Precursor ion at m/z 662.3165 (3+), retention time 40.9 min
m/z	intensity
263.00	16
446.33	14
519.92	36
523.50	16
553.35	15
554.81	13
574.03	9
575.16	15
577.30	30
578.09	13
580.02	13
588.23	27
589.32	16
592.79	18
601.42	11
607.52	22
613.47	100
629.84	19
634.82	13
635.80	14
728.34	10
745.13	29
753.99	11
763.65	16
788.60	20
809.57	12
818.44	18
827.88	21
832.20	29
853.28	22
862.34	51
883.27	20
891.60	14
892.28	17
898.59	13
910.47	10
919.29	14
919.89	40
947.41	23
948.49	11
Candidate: TTEKKEDDGKKDLSFDE, very strong, 99%
PTMs: none
Explained intensity: 54%
Cleavages seen: 9 of 16
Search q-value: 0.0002
Protein match: La protein homolog (sla1, P87058)
Protein positions: 48-64
Protein's organism: Schizosaccharomyces pombe
Neutral mass: 1983.928 Da
Marked peaks: y2+ (263.00), y9++ (519.92), y10++ (577.30), b5+ (588.23), b16+++ (613.47), y11++ (634.82), b13++ (745.13), b14++ (788.60), y14-H2O++ (818.44), y7+ (853.28), b15++ (862.34), b16-H2O++ (910.47), b16++ (919.89), b8+ (947.41), b8+ M+1 (948.49)

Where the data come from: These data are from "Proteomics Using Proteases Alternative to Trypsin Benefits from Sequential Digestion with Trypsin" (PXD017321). The sample was prepared from Schizosaccharomyces pombe OY26. Experimental condition: strain: oy26; material: whole cell lysate; extract: in-gel digest with GluC. For digestion, Glu-C was used. Acquired on LTQ Orbitrap Elite with CID. MS2 resolution: low (0.5 m/z tolerance).